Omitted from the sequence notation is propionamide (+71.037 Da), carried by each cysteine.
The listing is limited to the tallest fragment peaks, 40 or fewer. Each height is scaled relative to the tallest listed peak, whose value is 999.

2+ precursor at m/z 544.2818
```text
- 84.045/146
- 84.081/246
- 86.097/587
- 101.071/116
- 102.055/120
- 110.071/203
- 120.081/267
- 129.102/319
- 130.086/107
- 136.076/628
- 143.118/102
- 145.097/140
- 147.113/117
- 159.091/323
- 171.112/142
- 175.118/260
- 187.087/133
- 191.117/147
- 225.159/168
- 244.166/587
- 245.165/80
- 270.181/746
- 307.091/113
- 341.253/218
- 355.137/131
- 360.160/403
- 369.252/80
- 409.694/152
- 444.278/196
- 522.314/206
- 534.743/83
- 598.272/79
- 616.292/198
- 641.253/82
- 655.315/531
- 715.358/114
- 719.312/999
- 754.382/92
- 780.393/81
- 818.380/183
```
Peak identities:
* 175.12 = y1 +R
* 719.31 = y6
* 360.16 = y6++
* 818.38 = y7 +V
* 409.69 = y7++
* 171.11 = b2 +LG
* 270.18 = b3 +V
* 369.25 = b4 +V
* 655.32 = y6-CH4SO
* 754.38 = y7-CH4SO
* 143.12 = a2
* 341.25 = a4
* 84.05 = E-H2O immonium
* 86.10 = L/I immonium
* 102.06 = E immonium
Ranked matches:
  LGVVPNM(ox)EGR - 90%
Mods: oxidation on M7; Chemical formula: C45H78N14O15S; Theoretical neutral mass: 1086.5492 Da; Cleavages seen: 4 of 9; Source protein: NADPH:adrenodoxin oxidoreductase, mitochondrial (FDXR, P08165); Species: Bos taurus

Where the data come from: Organism: Bos taurus. Sample conditions: strain: German Holstein; material: kidney cortex and medulla; medium: total mixed ration, 15% crude protein. Digestion enzyme: trypsin. Spectrometer: Q Exactive HF.